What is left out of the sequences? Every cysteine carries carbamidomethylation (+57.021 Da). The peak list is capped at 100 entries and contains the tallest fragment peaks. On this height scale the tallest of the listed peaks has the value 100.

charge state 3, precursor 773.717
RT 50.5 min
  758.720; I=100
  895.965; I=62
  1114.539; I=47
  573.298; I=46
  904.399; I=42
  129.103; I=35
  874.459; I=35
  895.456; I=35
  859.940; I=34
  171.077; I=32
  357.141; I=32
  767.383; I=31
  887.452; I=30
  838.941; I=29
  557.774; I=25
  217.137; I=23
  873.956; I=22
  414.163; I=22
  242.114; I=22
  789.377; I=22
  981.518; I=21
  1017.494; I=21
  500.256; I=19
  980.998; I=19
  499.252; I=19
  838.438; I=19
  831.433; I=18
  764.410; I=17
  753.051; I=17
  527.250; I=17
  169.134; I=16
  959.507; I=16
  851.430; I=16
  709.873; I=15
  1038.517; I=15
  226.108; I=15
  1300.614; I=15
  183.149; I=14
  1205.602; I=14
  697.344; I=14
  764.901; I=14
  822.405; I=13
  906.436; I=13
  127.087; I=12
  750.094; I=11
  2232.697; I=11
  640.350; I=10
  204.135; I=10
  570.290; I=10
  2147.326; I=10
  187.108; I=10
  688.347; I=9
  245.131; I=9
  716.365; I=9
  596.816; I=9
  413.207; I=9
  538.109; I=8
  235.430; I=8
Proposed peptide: IMAQNKYGIGEPLDSEPETAR (prob. 90%)
Calculated mass: 2318.1213 Da
Explained intensity: 24%
Backbone bonds with an ion: 8 of 20
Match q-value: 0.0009
Measured neutral mass: 2318.129 Da
Residues the ladder does not order: I1-M2, A3-G8, G10-E11, S15-E16, P17-R21
Peak labels: 217.137 is a2 | 245.131 is b2 | 413.207 is int PLDS | 557.774 is y10^2 | 573.298 is y5 | 789.377 is y7 | 831.433 is b7-18 | 904.399 is y8 | 906.436 is b8 | 1017.494 is y9 | 1114.539 is y10 | 1205.602 is b11 | 1300.614 is y12

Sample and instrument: The study's record names Anolis carolinensis and Pogona vitticeps. Digestion: trypsin. The measurements used Orbitrap Exploris 480 as the mass spectrometer and HCD for fragmentation.